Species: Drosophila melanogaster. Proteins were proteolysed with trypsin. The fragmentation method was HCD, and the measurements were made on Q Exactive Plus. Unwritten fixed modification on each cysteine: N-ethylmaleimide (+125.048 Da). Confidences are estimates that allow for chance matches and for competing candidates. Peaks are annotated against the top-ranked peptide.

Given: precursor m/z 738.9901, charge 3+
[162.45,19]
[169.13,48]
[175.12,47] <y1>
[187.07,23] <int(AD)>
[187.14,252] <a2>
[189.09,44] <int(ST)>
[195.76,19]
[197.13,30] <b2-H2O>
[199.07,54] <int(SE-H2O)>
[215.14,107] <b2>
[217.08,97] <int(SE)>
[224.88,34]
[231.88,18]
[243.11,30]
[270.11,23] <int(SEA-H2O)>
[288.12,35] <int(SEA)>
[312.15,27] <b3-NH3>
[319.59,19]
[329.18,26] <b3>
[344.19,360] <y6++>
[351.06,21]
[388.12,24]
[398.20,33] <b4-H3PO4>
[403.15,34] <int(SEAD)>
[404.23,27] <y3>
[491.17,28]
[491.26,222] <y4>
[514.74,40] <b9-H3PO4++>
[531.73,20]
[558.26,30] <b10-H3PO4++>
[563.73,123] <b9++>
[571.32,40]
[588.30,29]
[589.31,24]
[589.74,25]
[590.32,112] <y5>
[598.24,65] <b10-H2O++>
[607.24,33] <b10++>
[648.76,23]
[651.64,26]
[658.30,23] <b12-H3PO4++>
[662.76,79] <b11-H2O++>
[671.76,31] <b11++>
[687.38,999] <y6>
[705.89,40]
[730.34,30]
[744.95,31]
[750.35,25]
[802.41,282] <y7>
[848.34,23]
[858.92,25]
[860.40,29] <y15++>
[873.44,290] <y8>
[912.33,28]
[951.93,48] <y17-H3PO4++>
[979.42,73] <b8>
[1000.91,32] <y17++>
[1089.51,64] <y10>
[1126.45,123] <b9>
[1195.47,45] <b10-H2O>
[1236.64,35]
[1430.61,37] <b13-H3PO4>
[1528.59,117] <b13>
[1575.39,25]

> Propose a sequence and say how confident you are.
1. TINS(+79.97)PKEEM(+15.99)SEADPVSTQR (0.99)

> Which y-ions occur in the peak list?
y1, y3, y4, y5, y6, y7, y8, y10, y15 and y17.

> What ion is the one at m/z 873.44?
Peak at m/z 873.44, assigned y8: the last 8 residues (ADPVSTQR), charge 1+.